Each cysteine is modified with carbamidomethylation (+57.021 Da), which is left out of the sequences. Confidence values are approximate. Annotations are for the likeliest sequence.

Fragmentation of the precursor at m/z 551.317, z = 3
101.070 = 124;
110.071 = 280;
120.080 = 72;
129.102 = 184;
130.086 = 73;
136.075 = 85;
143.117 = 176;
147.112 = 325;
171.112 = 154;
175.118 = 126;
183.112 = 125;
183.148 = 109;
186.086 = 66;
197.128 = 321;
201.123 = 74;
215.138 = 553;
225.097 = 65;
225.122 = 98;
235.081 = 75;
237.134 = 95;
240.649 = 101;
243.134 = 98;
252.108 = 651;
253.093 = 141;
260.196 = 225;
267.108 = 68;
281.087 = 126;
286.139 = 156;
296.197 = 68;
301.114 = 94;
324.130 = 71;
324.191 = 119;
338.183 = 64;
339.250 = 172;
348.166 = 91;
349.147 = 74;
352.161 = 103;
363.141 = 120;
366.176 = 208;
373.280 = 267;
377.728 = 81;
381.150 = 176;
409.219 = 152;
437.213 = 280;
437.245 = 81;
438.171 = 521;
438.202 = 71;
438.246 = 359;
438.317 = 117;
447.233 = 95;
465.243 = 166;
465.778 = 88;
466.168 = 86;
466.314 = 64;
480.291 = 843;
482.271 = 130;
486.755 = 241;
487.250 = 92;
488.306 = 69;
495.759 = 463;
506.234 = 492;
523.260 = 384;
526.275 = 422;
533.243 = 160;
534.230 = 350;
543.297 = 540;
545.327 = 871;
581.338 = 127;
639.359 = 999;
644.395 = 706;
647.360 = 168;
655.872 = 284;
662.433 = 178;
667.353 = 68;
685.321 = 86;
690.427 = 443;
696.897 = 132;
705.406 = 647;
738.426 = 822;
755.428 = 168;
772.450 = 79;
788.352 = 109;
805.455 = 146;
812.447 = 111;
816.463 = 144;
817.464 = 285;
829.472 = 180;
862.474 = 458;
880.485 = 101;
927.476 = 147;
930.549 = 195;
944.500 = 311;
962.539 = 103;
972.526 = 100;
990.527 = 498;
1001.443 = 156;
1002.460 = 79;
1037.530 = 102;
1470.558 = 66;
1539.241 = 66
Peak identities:
y1 +K	147.112
y2 +L	260.196
y3 +L	373.280
y4 +D	488.306
y5 +G	545.327
y6 +V	644.395
y7 +Q	772.450
y8 +G	829.472
y9 +N(deam)	944.500
y12++ +RPI	655.872
y13++ +V	705.406
b2 +EI	243.134
b8	880.485
y1-H2O	129.102
y1-NH3	130.086
y7-NH3	755.428
y7-H2O++	377.728
y8-NH3	812.447
y9-NH3	927.476
y12-NH3++	647.360
y13-NH3++	696.897
b2-H2O	225.122
b3-H2O	324.191
b4-H2O	480.291
b4-H2O++	240.649
b6-H2O	690.427
b7-H2O	805.455
b8-H2O	862.474
b9-H2O	990.527
a2	215.138
int IN(deam)G	286.139
int N(deam)GQ	301.114
int IVRP	466.314
int RPIN(deam)	482.271
Q immonium	101.070
Shortlist:
1. EIVRPIN(deam)GQVGDLLK | 99%
Molecular formula: C73H126N20O23; Calculated mass: 1650.9305 Da; Share of listed intensity explained: 41%; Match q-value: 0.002; Measured neutral mass: 1650.929 Da

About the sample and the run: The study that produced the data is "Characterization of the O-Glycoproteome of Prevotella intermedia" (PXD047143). The biological material was derived from Prevotella intermedia ATCC 25611 = DSM 20706. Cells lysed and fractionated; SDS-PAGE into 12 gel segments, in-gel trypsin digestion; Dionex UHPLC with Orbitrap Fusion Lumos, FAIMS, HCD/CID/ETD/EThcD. Experimental condition: strain: ATCC 25611. Digestion enzyme: trypsin. The instrument used was Orbitrap Fusion Lumos.